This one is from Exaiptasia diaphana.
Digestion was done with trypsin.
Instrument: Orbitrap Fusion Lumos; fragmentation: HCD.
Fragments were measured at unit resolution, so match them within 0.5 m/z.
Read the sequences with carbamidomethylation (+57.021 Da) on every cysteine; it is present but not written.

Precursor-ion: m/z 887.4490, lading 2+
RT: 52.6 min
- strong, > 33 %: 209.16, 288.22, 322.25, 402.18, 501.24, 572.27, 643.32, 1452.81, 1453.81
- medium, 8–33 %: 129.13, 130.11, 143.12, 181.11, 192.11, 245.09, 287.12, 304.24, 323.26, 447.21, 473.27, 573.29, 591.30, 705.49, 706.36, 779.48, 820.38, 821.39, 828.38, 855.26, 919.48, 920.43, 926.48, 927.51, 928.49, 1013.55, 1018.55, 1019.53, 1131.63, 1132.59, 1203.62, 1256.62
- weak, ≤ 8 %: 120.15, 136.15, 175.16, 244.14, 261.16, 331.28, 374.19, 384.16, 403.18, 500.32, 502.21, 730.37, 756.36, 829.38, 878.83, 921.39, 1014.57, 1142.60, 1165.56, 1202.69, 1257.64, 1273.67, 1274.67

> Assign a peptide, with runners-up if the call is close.
AHLPVNESFGFTADLR
Confidence: 0.99

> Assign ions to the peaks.
175.16 is y(1) +R | 288.22 is y(2) +L | 779.48 is y(7) | 926.48 is y(8) +F | 1013.55 is y(9) +S | 1142.60 is y(10) +E | 572.27 is y(10)++ | 1256.62 is y(11) +N | 1452.81 is y(13) +PV | 209.16 is b(2) +AH | 322.25 is b(3) +L | 705.49 is y(6)-NH3 | 192.11 is b(2)-NH3 | 304.24 is b(3)-H2O | 500.32 is b(5)-H2O | 181.11 is a(2) | 120.15 is immonium F | 1014.57 is y(9) M+1 | 1257.64 is y(11) M+1 | 1453.81 is y(13) M+1

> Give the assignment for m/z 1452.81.
The peak at m/z 1452.81 comes from y(13), that is, the last 13 residues (PVNESFGFTADLR), charge 1+.

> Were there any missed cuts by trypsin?
Zero missed sites.